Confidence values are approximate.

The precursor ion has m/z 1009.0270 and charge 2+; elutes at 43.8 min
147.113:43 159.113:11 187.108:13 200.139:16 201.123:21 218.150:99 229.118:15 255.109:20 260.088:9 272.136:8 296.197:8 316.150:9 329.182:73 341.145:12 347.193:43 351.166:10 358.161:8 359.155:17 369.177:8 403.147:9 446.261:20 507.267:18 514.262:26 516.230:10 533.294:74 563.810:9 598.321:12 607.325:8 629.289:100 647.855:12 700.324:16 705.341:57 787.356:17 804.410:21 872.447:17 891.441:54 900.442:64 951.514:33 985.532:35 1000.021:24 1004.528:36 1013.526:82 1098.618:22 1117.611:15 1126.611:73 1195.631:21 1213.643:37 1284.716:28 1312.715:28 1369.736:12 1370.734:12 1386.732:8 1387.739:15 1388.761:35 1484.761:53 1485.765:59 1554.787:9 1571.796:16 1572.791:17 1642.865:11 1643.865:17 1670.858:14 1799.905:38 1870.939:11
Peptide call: DRIEDASLILSVGDSVEAK
Confidence: confident
Lower-ranked matches: n/a
Mass error: +1.0 ppm
Share of listed intensity explained: 95%
Bond coverage: 17 of 18
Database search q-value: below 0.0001
From protein: 30S ribosomal protein S1 (rpsA, B6EIY0)
Residues: 486-504
Taxon: Aliivibrio salmonicida
Order taken from the database: I3-E4
Fragment assignments: y(1) (147.113), int. SV-CO (159.113), int. SV (187.108), y(2)-H2O (200.139), y(2)-NH3 (201.123), y(2) (218.150), int. VE (229.118), b(2)-NH3 (255.109), int. GDS (260.088), b(2) (272.136), int. SVE (316.150), y(3)-H2O (329.182), y(3) (347.193), int. IED (358.161), int. SVGD (359.155), int. EDAS (403.147), y(4) (446.261), b(9) 2+ (507.267), b(4) (514.262), y(5) (533.294), b(10) 2+ (563.810), b(11)-H2O 2+ (598.321), b(11) 2+ (607.325), b(5) (629.289), b(12)-H2O 2+ (647.855), b(6) (700.324), y(7) (705.341), b(7) (787.356), y(8) (804.410), a(8) (872.447), y(9) (891.441), b(8) (900.442), y(18) 2+ (951.514), a(9) (985.532), p-H2O 2+ (1000.021), y(10) (1004.528), b(9) (1013.526), a(10) (1098.618), y(11) (1117.611), b(10) (1126.611), b(11)-H2O (1195.631), b(11) (1213.643), a(12) (1284.716), b(12) (1312.715), b(13) (1369.736), b(13) isotope (1370.734), y(14) (1388.761), b(14) (1484.761), b(14) isotope (1485.765), b(15) (1571.796), b(15) isotope (1572.791), a(16) (1642.865), a(16) isotope (1643.865), b(16) (1670.858), b(17) (1799.905), b(18) (1870.939)

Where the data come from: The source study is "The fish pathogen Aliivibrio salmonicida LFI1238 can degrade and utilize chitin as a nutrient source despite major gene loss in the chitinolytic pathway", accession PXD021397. Taxonomy: Aliivibrio salmonicida LFI1238. Sample conditions: strain: LFI1238; medium: minimal medium with 1% beta-chitin as sole carbon source; time: mid-exponential phase. The peptides come from proteins digested with trypsin. Fragmentation by HCD; spectra measured on Q Exactive.